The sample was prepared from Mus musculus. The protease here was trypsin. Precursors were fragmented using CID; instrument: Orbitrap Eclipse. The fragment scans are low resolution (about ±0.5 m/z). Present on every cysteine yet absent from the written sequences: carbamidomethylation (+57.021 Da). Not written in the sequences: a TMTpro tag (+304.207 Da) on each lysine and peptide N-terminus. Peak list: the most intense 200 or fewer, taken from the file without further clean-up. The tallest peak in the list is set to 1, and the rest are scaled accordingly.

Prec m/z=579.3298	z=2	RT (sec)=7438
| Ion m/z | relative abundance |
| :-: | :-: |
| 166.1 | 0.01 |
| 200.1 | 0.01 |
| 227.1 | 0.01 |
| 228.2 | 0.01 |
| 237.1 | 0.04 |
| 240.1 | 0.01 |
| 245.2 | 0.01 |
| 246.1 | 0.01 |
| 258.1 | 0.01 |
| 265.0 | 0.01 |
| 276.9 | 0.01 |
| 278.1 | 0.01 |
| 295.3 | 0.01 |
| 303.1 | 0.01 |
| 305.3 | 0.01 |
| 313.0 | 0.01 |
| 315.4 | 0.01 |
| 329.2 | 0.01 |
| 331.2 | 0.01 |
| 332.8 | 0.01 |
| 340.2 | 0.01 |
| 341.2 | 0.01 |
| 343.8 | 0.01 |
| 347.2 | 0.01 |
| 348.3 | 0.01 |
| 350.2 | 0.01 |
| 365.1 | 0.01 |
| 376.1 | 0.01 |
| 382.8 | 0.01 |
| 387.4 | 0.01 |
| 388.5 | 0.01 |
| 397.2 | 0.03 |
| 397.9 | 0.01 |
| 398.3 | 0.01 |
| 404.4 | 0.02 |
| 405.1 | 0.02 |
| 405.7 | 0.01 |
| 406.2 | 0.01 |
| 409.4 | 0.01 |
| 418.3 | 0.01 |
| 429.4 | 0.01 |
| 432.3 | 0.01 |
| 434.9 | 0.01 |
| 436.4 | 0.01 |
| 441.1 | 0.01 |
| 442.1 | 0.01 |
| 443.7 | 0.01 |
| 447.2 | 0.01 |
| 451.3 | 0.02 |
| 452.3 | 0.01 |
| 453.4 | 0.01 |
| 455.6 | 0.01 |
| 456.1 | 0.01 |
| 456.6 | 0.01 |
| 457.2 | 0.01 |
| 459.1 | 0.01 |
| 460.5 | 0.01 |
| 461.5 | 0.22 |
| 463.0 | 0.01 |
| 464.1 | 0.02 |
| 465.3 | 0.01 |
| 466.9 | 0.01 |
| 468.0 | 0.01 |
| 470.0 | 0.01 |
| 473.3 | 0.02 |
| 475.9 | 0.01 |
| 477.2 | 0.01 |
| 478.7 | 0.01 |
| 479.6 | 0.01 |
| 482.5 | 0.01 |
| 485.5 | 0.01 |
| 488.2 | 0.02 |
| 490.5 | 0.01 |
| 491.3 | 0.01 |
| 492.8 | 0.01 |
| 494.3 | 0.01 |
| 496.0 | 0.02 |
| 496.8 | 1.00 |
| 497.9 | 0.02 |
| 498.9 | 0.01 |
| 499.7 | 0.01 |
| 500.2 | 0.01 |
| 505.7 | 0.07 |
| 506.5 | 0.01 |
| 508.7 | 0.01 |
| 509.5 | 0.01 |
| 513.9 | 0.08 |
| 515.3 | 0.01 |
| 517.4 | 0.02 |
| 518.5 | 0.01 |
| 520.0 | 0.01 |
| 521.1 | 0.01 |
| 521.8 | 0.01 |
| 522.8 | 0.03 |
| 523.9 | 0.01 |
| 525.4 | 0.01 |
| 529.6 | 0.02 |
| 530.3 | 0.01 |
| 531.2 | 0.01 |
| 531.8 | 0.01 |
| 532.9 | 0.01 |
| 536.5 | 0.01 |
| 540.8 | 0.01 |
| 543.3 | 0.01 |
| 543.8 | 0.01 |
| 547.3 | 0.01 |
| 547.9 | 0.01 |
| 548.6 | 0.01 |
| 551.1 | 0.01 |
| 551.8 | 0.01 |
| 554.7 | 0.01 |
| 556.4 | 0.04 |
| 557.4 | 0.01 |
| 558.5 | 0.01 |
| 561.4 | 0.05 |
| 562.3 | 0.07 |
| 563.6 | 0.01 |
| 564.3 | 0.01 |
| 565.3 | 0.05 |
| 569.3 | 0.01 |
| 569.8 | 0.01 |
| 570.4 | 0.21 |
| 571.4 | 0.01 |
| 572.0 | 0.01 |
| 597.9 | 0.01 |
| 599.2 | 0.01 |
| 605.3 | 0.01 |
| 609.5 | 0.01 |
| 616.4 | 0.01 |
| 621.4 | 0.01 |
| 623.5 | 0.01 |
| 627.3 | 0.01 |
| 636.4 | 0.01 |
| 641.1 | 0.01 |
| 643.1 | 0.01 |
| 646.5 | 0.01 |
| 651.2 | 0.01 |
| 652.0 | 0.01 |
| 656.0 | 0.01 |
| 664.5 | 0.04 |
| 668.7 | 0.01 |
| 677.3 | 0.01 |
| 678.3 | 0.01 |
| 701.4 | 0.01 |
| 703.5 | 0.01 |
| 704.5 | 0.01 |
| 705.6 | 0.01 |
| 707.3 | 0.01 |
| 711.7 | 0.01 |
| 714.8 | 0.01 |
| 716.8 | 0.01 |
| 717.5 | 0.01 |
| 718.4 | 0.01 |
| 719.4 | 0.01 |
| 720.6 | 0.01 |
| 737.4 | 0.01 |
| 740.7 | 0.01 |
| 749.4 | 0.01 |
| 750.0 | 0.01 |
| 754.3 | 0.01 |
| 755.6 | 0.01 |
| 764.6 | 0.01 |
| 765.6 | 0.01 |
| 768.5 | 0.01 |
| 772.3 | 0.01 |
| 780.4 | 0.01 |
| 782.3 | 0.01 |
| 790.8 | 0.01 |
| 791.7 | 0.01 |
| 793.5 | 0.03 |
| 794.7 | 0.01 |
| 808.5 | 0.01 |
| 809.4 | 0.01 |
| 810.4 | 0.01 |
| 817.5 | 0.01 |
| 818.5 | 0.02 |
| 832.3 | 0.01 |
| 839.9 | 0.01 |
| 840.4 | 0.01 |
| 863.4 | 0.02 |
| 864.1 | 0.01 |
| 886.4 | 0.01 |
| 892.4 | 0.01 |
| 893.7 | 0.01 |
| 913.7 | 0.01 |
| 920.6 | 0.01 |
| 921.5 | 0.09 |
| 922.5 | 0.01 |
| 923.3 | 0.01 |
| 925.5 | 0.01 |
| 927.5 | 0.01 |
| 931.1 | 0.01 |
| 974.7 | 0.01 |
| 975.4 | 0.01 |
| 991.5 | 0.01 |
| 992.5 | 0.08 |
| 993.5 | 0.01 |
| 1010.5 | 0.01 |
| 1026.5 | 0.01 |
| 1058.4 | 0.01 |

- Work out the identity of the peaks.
  237.1 -> y2 +AF, 517.4 -> b2 +VL, 664.5 -> b3 +F, 793.5 -> b4 +E, 921.5 -> b5 +Q, 570.4 -> precursor-H2O++, 518.5 -> b2 M+1, 794.7 -> b4 M+1, 922.5 -> b5 M+1

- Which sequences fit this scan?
  VLFEQAF, probability 99%